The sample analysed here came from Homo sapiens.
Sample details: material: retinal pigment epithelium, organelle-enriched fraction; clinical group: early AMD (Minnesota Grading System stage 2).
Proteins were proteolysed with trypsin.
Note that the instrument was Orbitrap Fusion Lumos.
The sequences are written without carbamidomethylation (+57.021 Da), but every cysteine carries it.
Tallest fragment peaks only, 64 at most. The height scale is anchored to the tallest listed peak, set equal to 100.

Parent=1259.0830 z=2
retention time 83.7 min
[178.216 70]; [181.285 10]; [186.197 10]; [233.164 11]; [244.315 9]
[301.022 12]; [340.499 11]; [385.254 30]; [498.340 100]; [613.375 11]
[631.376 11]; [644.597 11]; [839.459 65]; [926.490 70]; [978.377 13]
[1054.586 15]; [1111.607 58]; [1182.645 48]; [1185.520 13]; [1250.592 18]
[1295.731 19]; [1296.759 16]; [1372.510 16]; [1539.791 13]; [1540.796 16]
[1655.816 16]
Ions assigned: 385.25 = y3, 498.34 = y4, 839.46 = y7, 926.49 = y8, 1054.59 = y9, 1111.61 = y10, 1182.65 = y11, 1295.73 = y12, 1539.79 = y14, 233.16 = a2, 1540.80 = y14 13C
Ranking:
1. FLQDDEDDDELAGKSPEDLPLR | high, 90%
Molecular formula: C107H165N27O43; Theoretical neutral mass: 2516.1555 Da; Mass error: -1.6 ppm; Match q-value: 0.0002; Protein match: Wolframin (WFS1, O76024); Position in protein: 264-285; Measured neutral mass: 2516.151 Da; Order not fixed by the main ion series: F1-D8, D9-E10, P16-D18, P20-R22